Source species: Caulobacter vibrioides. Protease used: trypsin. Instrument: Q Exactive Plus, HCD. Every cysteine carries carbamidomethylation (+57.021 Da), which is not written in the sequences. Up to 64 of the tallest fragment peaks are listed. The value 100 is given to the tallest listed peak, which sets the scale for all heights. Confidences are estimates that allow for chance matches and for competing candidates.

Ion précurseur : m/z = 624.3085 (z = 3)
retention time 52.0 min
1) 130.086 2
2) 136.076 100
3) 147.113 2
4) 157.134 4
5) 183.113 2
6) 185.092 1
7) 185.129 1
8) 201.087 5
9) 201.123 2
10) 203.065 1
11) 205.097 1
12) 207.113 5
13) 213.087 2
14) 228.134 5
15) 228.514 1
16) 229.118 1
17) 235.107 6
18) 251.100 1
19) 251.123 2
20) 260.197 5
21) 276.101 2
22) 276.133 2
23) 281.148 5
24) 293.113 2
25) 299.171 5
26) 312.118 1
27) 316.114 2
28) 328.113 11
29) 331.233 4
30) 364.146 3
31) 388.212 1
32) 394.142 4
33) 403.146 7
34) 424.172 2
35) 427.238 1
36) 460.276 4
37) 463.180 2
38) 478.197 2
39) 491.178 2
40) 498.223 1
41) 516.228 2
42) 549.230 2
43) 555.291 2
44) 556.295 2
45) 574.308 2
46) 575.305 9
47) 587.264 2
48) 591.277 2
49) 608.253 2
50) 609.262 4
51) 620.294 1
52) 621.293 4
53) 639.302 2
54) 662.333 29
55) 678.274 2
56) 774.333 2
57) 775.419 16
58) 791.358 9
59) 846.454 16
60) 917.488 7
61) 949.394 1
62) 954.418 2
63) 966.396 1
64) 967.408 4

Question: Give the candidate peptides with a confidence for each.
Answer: {"INAYEAEYAALSDEALK": "99%"}

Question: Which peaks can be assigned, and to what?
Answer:
130.086	y1-NH3+
136.076	Imm-Y
147.113	y1+
157.134	internal AL-CO
183.113	internal LS-H2O
185.129	internal AL
201.087	internal EA
201.123	internal LS
203.065	internal SD
207.113	internal AY-CO
228.134	b2+
235.107	internal AY
260.197	y2+
293.113	internal YE
299.171	b3+
316.114	internal DEA
331.233	y3+
364.146	internal AYE
388.212	y7++
403.146	internal SDEA
460.276	y4+
575.305	y5+
591.277	b5+
662.333	y6+
774.333	b7-NH3+
775.419	y7+
791.358	b7+
846.454	y8+
917.488	y9+
954.418	b8+

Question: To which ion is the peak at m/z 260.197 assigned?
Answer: You are looking at y2+ at m/z 260.197, which corresponds to the last 2 residues (LK), charge 1+.